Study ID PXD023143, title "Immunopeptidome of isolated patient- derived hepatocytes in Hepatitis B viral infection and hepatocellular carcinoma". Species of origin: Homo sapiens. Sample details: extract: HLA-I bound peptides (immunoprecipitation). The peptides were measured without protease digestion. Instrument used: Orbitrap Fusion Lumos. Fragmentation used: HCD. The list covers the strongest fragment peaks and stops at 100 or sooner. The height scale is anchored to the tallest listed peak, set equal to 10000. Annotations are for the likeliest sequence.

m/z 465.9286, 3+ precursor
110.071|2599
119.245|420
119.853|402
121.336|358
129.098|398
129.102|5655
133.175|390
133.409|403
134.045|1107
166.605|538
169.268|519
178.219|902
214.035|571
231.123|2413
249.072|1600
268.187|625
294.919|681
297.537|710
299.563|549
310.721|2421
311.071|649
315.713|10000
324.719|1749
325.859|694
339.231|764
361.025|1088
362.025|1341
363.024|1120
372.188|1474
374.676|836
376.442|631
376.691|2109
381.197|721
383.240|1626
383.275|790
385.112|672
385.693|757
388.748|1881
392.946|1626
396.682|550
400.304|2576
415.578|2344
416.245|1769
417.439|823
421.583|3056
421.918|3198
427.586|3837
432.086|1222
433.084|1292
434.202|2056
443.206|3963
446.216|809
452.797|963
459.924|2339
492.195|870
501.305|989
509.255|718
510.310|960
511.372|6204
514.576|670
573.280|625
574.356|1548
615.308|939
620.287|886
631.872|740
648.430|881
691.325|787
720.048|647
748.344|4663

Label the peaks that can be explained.
b5-H2O++ 315.713, b4+ 511.372, y7+ 748.344, y8++ 443.206, imm(H) 110.071, precursor-H2O+++ 459.924, y8-H2O++ 434.202, b7++ 388.748, b5++ 324.719, y2+ 249.072, b10++ 574.356, GAKD internal 372.188, y1+ 134.045, b9-H2O++ 501.305, b8++ 452.797, b9++ 510.310, y5+ 620.287, b5+ 648.430, y4+ 492.195, y7++ 374.676, b3+ 383.275, y6+ 691.325, b11++ 631.872

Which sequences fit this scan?
1. RILKHGAKDKDD, 0.99

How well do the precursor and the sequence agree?
With a calculated m/z of 465.9283, the error comes to +0.7 ppm.

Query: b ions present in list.
b3, b4, b5, b7, b8, b9, b10 and b11.